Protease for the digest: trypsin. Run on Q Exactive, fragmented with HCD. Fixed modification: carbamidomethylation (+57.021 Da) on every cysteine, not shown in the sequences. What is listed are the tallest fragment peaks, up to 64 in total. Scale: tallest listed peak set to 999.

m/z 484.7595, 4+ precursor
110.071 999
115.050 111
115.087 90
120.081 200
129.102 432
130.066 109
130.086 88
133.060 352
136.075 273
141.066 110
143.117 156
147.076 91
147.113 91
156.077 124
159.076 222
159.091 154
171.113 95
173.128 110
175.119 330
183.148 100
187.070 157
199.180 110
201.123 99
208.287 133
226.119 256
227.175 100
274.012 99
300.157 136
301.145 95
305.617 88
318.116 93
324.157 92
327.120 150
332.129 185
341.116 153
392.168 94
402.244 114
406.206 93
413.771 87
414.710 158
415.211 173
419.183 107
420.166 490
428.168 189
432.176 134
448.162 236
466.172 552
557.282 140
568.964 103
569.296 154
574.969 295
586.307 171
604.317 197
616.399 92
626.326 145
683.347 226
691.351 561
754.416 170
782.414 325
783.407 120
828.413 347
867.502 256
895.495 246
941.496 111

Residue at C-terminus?
It is arginine (R).

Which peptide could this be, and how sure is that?
1. GGVSLRPGDGVIHSW(+15.99)LNR (0.90)

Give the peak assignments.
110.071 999 immonium H
115.050 111 b2
115.087 90 none
120.081 200 none
129.102 432 none
130.066 109 none
130.086 88 none
133.060 352 none
136.075 273 none
141.066 110 none
143.117 156 none
147.076 91 none
147.113 91 none
156.077 124 none
159.076 222 none
159.091 154 immonium W
171.113 95 none
173.128 110 none
175.119 330 y1
183.148 100 none
187.070 157 none
199.180 110 none
201.123 99 none
208.287 133 none
226.119 256 none
227.175 100 none
274.012 99 none
300.157 136 none
301.145 95 b4
305.617 88 none
318.116 93 none
324.157 92 none
327.120 150 none
332.129 185 none
341.116 153 none
392.168 94 none
402.244 114 y3
406.206 93 none
413.771 87 none
414.710 158 y6^2+
415.211 173 none
419.183 107 none
420.166 490 none
428.168 189 none
432.176 134 none
448.162 236 none
466.172 552 none
557.282 140 none
568.964 103 none
569.296 154 none
574.969 295 y15^3+
586.307 171 y4-H2O
604.317 197 y4
616.399 92 none
626.326 145 none
683.347 226 none
691.351 561 y5
754.416 170 none
782.414 325 none
783.407 120 none
828.413 347 y6
867.502 256 none
895.495 246 none
941.496 111 y7